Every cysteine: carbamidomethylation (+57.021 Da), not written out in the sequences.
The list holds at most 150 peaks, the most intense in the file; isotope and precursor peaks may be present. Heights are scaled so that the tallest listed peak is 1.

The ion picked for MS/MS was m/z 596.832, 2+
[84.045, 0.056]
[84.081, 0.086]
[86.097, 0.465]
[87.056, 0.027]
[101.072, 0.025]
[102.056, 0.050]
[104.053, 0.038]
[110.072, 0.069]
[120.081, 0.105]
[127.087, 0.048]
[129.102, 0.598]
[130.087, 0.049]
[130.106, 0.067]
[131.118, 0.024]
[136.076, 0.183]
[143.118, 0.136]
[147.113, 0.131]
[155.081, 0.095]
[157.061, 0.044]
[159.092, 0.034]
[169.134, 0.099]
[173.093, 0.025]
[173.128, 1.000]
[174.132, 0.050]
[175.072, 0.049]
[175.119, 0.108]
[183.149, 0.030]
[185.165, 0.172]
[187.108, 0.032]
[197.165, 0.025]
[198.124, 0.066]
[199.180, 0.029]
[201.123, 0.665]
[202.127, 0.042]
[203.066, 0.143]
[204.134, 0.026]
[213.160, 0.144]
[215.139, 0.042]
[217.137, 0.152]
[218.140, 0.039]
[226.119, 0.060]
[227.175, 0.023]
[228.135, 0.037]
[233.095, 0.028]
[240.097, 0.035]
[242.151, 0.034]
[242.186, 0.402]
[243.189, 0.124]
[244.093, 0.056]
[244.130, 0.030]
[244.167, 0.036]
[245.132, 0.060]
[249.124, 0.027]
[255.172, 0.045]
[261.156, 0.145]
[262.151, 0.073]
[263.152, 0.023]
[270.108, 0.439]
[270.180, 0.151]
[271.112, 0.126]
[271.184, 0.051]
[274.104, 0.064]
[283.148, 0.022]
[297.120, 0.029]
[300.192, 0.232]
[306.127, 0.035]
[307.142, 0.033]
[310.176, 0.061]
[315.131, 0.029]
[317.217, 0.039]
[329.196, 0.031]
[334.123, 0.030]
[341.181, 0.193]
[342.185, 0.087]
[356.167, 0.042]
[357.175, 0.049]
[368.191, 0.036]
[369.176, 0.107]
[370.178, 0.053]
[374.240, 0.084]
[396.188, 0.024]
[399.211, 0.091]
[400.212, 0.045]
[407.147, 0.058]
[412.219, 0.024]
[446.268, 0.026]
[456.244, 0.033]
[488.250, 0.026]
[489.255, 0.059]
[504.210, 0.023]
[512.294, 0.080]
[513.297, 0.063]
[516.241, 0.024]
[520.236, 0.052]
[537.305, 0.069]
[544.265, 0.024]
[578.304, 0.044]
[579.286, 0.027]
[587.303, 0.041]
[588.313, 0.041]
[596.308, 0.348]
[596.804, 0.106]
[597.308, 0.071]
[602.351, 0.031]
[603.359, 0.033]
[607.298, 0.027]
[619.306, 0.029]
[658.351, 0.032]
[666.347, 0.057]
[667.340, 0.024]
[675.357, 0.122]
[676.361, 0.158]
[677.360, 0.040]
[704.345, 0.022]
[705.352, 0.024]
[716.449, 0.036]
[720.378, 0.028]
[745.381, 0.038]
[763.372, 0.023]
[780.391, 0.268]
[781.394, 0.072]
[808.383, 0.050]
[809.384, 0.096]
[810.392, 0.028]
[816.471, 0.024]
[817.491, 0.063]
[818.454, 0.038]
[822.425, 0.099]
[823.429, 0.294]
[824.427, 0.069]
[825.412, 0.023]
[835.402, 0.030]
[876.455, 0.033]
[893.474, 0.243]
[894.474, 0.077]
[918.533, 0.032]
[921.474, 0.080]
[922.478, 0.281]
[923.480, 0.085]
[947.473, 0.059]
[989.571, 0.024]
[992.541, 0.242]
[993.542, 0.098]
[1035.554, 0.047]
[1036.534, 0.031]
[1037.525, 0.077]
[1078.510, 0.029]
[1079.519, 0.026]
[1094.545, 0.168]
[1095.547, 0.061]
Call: SIVLNEYLNK
Match confidence: 0.99
Formula: C54H89N13O17
Theoretical neutral mass: 1191.6499 Da
Share of listed intensity explained: 39%
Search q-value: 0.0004
Observed mass: 1191.649 Da
Residues the ladder does not order: S1-I2
Labelled peaks:
- a2, 173.128
- b2, 201.123
- y1-H2O, 129.102
- imm(L/I), 86.097
- y6, 780.391
- y7, 893.474
- y8, 992.541
- b3, 300.192
- imm(Y), 136.076
- y2, 261.156
- y1, 147.113
- y8 13C, 993.542
- imm(K-NH3), 84.081
- y3, 374.240
- y7 13C, 894.474
- y6 13C, 781.394
- y4, 537.305
- y1-H2O 13C, 130.106
- y5, 666.347
- imm(E-H2O), 84.045
- internal LNEY, 520.236
- a2 13C, 174.132
- imm(E), 102.056
- internal LNE, 357.175
- y1-NH3, 130.087
- b2 13C, 202.127
- internal VLNE, 456.244
- y7-NH3, 876.455
- y2-NH3, 244.130
- imm(N), 87.056

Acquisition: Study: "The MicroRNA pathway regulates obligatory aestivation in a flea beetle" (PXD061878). Sample origin: Psylliodes chrysocephalus. The peptides come from proteins digested with trypsin. MS instrument: Q Exactive | fragmentation: HCD.